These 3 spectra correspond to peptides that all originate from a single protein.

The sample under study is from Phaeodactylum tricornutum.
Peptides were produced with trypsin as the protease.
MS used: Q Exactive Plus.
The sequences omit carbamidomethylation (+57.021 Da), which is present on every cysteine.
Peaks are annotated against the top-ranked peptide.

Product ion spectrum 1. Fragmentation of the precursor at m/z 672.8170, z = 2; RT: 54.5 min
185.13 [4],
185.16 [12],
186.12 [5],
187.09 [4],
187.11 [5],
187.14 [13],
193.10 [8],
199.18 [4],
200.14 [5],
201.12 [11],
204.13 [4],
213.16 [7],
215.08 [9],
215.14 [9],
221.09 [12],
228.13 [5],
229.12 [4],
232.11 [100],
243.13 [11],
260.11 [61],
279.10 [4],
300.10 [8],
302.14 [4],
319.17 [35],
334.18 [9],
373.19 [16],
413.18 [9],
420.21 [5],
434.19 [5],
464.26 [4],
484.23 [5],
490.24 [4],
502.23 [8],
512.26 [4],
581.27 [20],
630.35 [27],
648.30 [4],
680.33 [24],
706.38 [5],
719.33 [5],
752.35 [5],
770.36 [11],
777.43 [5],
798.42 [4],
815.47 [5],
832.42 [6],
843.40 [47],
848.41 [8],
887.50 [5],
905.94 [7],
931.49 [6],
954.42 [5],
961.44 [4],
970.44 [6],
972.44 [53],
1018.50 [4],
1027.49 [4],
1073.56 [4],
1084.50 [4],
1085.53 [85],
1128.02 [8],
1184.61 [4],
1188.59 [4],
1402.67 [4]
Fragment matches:
* 319.17 = y3
* 434.19 = y4
* 581.27 = y5
* 680.33 = y6
* 843.40 = y7
* 972.44 = y8
* 1085.53 = y9
* 260.11 = b2
* 373.19 = b3
* 502.23 = b4
* 954.42 = y8-H2O
* 232.11 = a2
* 185.16 = internal-VI-CO
* 213.16 = internal-VI
* 215.14 = internal-IE-CO
* 243.13 = internal-IE
Best hit: CVIEYVFDGSR - 99%

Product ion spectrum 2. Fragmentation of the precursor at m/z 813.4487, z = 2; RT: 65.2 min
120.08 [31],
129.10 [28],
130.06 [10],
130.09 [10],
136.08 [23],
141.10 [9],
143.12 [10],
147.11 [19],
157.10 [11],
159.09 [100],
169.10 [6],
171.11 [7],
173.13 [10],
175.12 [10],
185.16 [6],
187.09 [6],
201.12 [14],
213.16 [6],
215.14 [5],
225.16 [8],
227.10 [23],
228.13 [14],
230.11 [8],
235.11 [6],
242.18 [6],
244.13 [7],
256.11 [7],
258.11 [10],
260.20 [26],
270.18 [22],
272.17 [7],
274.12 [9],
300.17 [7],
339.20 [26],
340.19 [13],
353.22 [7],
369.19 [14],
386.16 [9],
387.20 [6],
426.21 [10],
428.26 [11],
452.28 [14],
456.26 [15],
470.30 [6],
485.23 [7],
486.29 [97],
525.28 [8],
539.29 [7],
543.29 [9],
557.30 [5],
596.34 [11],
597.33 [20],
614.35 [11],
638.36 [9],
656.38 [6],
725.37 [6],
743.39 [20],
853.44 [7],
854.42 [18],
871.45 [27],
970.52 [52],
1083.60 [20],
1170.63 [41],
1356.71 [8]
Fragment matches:
* 147.11 = y1
* 260.20 = y2
* 486.29 = y4
* 614.35 = y5
* 743.39 = y6
* 871.45 = y7
* 970.52 = y8
* 1083.60 = y9
* 1170.63 = y10
* 1356.71 = y11
* 157.10 = b2
* 270.18 = b3
* 456.26 = b4
* 543.29 = b5
* 656.38 = b6
* 130.09 = y1-NH3
* 596.34 = y5-H2O
* 597.33 = y5-NH3
* 853.44 = y7-H2O
* 854.42 = y7-NH3
* 525.28 = b5-H2O
* 638.36 = b6-H2O
* 129.10 = a2
* 242.18 = a3
* 428.26 = a4
* 143.12 = internal-GL-CO
* 171.11 = internal-GL
* 173.13 = internal-SI-CO
* 185.16 = internal-IV-CO
* 201.12 = internal-SI
* 213.16 = internal-IV
* 227.10 = internal-PE
* 228.13 = internal-VQ
* 230.11 = internal-QE-CO
* 256.11 = internal-WS-H2O
* 258.11 = internal-QE
* 272.17 = internal-LW-CO
* 274.12 = internal-WS
* 300.17 = internal-LW
* 340.19 = internal-PEI
* 369.19 = internal-LWS-H2O
* 386.16 = internal-QEQ
* 387.20 = internal-LWS
* 485.23 = internal-VQEQ
* 159.09 = immonium W
Best hit: VGLWSIVQEQPEIK - 99%

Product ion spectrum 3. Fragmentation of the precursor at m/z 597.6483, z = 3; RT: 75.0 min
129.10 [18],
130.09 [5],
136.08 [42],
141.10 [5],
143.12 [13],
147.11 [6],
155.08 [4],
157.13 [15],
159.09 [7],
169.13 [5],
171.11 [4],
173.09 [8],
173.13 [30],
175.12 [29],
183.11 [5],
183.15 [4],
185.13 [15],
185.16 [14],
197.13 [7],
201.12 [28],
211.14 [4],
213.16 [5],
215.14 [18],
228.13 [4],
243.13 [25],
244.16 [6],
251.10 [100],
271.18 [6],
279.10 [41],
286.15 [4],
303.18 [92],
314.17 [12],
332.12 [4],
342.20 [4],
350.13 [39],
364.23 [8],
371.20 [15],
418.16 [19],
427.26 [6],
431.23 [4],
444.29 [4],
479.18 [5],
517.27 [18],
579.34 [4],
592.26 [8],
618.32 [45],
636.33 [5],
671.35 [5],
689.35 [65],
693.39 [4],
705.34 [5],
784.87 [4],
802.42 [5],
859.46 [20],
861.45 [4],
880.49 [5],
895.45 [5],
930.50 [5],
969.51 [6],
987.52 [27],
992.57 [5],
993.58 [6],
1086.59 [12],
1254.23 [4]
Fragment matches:
* 175.12 = y1
* 303.18 = y2
* 517.27 = y4
* 618.32 = y5
* 689.35 = y6
* 859.46 = y8
* 930.50 = y9
* 987.52 = y10
* 1086.59 = y11
* 279.10 = b2
* 350.13 = b3
* 592.26 = b5
* 705.34 = b6
* 286.15 = y2-NH3
* 671.35 = y6-H2O
* 969.51 = y10-H2O
* 332.12 = b3-H2O
* 251.10 = a2
* 143.12 = internal-GL-CO
* 155.08 = internal-AT-H2O
* 157.13 = internal-AI-CO
* 171.11 = internal-GL
* 173.09 = internal-AT
* 173.13 = internal-TV-CO
* 183.11 = internal-TV-H2O
* 185.13 = internal-AI
* 185.16 = internal-LV-CO
* 201.12 = internal-TV
* 213.16 = internal-LV
* 215.14 = internal-IE-CO
* 228.13 = internal-VGA
* 243.13 = internal-IE
* 314.17 = internal-AIE
* 136.08 = immonium Y
Best hit: DYAIELVGAGLATVDQR - 99%

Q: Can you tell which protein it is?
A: TNase-like domain-containing protein (PHATRDRAFT_50440, B7GE46).

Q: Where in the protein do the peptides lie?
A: CVIEYVFDGSR (233-243), DYAIELVGAGLATVDQR (659-675), VGLWSIVQEQPEIK (698-711).

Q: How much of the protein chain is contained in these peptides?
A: Coverage: 42 of 965 residues, 4%.